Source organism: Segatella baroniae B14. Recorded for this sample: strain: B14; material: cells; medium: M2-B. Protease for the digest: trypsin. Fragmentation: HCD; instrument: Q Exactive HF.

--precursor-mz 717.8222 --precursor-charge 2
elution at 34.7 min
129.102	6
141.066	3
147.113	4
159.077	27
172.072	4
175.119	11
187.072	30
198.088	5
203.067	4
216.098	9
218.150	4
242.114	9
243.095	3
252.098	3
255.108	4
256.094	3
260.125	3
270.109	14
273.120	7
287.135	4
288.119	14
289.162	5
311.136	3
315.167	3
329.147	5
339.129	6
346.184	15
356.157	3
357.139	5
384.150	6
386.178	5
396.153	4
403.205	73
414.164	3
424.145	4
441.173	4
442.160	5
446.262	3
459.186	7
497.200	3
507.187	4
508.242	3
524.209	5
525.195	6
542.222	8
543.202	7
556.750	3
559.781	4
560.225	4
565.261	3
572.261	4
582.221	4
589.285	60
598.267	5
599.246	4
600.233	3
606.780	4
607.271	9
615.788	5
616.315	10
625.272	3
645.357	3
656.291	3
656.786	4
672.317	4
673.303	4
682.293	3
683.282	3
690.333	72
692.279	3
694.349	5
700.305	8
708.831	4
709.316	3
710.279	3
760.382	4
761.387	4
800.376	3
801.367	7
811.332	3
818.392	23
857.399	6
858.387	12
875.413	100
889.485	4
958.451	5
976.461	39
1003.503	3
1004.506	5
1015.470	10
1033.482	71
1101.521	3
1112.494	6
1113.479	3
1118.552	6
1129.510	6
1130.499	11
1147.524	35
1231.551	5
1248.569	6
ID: DATNGTGQTWGGNR
ID confidence: 0.99
Also possible: nothing close
Formula: C57H87N21O23
Precursor mass error: +1.0 ppm
Intensity explained: 77%
Bonds covered: 12 of 13
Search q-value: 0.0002
Observed mass: 1433.630 Da
Residues whose order the peaks leave open: D1-A2
Identified fragments: 159.077: a2 | 172.072: internal NG | 175.119: y1 | 187.072: b2 | 198.088: internal TN-H2O | 216.098: internal TN | 255.108: internal TNG-H2O | 260.125: a3 | 270.109: b3-H2O | 273.120: internal TNG | 287.135: internal ATN | 288.119: b3 | 289.162: y2 | 346.184: y3 | 384.150: b4-H2O | 386.178: y4-NH3 | 403.205: y4 | 441.173: b5-H2O | 442.160: b5-NH3 | 459.186: b5 | 508.242: y10-H2O++ | 542.222: b6-H2O | 543.202: b6-NH3 | 565.261: y11-H2O++ | 572.261: y5-NH3 | 589.285: y5 | 599.246: b7-H2O | 615.788: y12-H2O++ | 672.317: y6-H2O | 673.303: y6-NH3 | 690.333: y6 | 709.316: parent-NH3++ | 800.376: y7-H2O | 801.367: y7-NH3 | 818.392: y7 | 857.399: y8-H2O | 858.387: y8-NH3 | 875.413: y8 | 958.451: y9-H2O | 976.461: y9 | 1015.470: y10-H2O | 1033.482: y10 | 1129.510: y11-H2O | 1130.499: y11-NH3 | 1147.524: y11 | 1231.551: y12-NH3 | 1248.569: y12